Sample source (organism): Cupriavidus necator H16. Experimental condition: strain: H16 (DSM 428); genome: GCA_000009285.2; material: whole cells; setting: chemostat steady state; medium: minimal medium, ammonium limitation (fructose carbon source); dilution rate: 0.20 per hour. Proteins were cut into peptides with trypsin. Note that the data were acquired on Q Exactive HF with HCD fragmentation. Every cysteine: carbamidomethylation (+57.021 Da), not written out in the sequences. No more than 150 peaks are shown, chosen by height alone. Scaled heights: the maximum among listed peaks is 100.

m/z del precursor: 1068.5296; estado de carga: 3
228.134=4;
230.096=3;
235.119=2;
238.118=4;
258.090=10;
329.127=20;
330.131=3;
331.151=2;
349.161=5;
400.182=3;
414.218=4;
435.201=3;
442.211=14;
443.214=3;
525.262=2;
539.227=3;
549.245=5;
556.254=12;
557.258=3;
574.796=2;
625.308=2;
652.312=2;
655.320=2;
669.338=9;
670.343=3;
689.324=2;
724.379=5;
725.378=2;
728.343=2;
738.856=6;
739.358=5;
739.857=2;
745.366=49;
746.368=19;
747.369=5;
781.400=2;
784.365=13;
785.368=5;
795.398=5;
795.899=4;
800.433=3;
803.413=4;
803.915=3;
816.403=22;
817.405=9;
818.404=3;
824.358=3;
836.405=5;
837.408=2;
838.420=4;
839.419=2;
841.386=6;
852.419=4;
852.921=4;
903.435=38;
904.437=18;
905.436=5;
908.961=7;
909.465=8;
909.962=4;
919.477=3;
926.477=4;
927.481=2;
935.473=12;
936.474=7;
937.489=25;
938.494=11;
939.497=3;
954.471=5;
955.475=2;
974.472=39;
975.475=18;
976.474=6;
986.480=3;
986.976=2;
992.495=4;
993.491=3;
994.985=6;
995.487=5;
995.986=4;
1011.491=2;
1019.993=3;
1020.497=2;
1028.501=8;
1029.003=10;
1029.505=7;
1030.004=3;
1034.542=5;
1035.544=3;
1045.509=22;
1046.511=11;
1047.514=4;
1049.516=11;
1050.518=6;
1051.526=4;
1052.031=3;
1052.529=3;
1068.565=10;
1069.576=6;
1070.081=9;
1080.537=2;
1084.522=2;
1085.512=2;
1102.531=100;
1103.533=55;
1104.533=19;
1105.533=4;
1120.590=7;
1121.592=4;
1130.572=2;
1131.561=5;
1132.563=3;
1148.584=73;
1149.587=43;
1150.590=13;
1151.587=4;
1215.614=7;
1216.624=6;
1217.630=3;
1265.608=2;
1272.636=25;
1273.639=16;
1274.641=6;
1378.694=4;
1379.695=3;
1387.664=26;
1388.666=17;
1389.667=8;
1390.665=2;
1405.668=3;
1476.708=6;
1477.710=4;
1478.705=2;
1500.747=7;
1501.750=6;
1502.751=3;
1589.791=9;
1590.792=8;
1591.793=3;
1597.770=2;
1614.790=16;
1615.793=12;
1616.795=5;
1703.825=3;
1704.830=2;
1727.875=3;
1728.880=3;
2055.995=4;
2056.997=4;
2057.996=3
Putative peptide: NPHPNYLVGGVPCAINLDGIGAASAPVNMER
P(correct): 99%
Modified residues: only the fixed ones
Calculated monoisotopic mass: 3202.5652 Da
Mass error: +0.6 ppm
Explained intensity: 86%
Bonds covered: 21 of 30
Taxon: Cupriavidus necator
Precursor neutral mass: 3202.567 Da
Assignments:
- int IN, 228.134
- int PC-CO, 230.096
- int PH, 235.119
- int PC, 258.090
- int PCA, 329.127
- int PCA isotope, 330.131
- b3-H2O+, 331.151
- b3+, 349.161
- int NLDG, 400.182
- y3+, 435.201
- int PCAI, 442.211
- int PCAI isotope, 443.214
- b10++, 525.262
- y4+, 549.245
- int PCAIN, 556.254
- int PCAIN isotope, 557.258
- b11++, 574.796
- int PCAINL, 669.338
- int PCAINL isotope, 670.343
- y6-NH3+, 728.343
- b14++, 738.856
- b14++ isotope, 739.358
- b14++ 2nd isotope, 739.857
- y6+, 745.366
- y6+ isotope, 746.368
- y6+ 2nd isotope, 747.369
- b15++, 795.398
- b15++ isotope, 795.899
- y7+, 816.403
- y7+ isotope, 817.405
- y7+ 2nd isotope, 818.404
- b7+, 836.405
- b7+ isotope, 837.408
- b16++, 852.419
- b16++ isotope, 852.921
- y8+, 903.435
- y8+ isotope, 904.437
- y8+ 2nd isotope, 905.436
- b17++, 908.961
- b17++ isotope, 909.465
- b17++ 2nd isotope, 909.962
- b8+, 935.473
- b8+ isotope, 936.474
- y9+, 974.472
- y9+ isotope, 975.475
- y9+ 2nd isotope, 976.474
- b19-NH3++, 986.480
- b19-NH3++ isotope, 986.976
- b9+, 992.495
- b9+ isotope, 993.491
- b19++, 994.985
- b19++ isotope, 995.487
- b19++ 2nd isotope, 995.986
- y20-NH3++, 1019.993
- y20-NH3++ isotope, 1020.497
- y20++, 1028.501
- y20++ isotope, 1029.003
- y20++ 2nd isotope, 1029.505
- y20++ 3rd isotope, 1030.004
- y10+, 1045.509
- y10+ isotope, 1046.511
- y10+ 2nd isotope, 1047.514
- b10+, 1049.516
- b10+ isotope, 1050.518
- b10+ 2nd isotope, 1051.526
- b10+ 3rd isotope, 1052.529
- y11-H2O+, 1084.522
- y11-NH3+, 1085.512
- y11+, 1102.531
- y11+ isotope, 1103.533
- y11+ 2nd isotope, 1104.533
- y11+ 3rd isotope, 1105.533
- a11+, 1120.590
- a11+ isotope, 1121.592
- b11-H2O+, 1130.572
- b11-NH3+, 1131.561
- b11-NH3+ isotope, 1132.563
- b11+, 1148.584
- b11+ isotope, 1149.587
- b11+ 2nd isotope, 1150.590
- b11+ 3rd isotope, 1151.587
- y12+, 1215.614
- y12+ isotope, 1216.624
- y12+ 2nd isotope, 1217.630
- y13+, 1272.636
- y13+ isotope, 1273.639
- y13+ 2nd isotope, 1274.641
- y14+, 1387.664
- y14+ isotope, 1388.666
- y14+ 2nd isotope, 1389.667
- y14+ 3rd isotope, 1390.665
- b13+, 1405.668
- b14+, 1476.708
- b14+ isotope, 1477.710
- b14+ 2nd isotope, 1478.705
- y15+, 1500.747
- y15+ isotope, 1501.750
- y15+ 2nd isotope, 1502.751
- b15+, 1589.791
- b15+ isotope, 1590.792
- b15+ 2nd isotope, 1591.793
- y16-NH3+, 1597.770
- y16+, 1614.790
- y16+ isotope, 1615.793
- y16+ 2nd isotope, 1616.795
- b16+, 1703.825
- b16+ isotope, 1704.830
- y17+, 1727.875
- y17+ isotope, 1728.880
- y20+, 2055.995
- y20+ isotope, 2056.997
- y20+ 2nd isotope, 2057.996